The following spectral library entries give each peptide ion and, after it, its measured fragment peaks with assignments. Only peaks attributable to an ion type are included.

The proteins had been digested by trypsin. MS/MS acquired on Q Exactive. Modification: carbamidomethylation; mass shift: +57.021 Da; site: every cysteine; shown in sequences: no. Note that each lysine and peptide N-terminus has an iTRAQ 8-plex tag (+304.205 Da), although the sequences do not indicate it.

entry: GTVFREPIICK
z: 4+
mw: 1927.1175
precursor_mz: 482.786
Ion m/z|Intensity|Ion
133.043|348|imm(C(cam))
305.209|225|tag ion
306.176|150|y2++
362.230|290|b1+
433.263|222|b5++
451.315|910|y1+
497.782|495|b6++
546.309|999|b7++
602.851|624|b8++
611.345|539|y2+
724.429|111|y3+
P(correct): 0.99

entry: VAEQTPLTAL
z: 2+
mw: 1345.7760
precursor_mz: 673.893
Ion m/z|Intensity|Ion
101.071|109|imm(Q)
132.102|305|y1+
145.097|451|internal-TA-CO
173.092|441|internal-TA
183.149|457|internal-PL-CO
203.138|282|y2+
211.144|332|internal-PL
215.138|115|internal-LT
294.180|911|internal-TPL-H2O
305.209|130|tag ion
312.190|333|internal-TPL
376.280|65|a1+
404.275|917|b1+
475.312|437|b2+
576.354|58|a3+
604.355|503|b3+
732.414|677|b4+
815.450|497|b5-H2O+
833.462|999|b5+
1043.603|52|b7+
P(correct): 0.99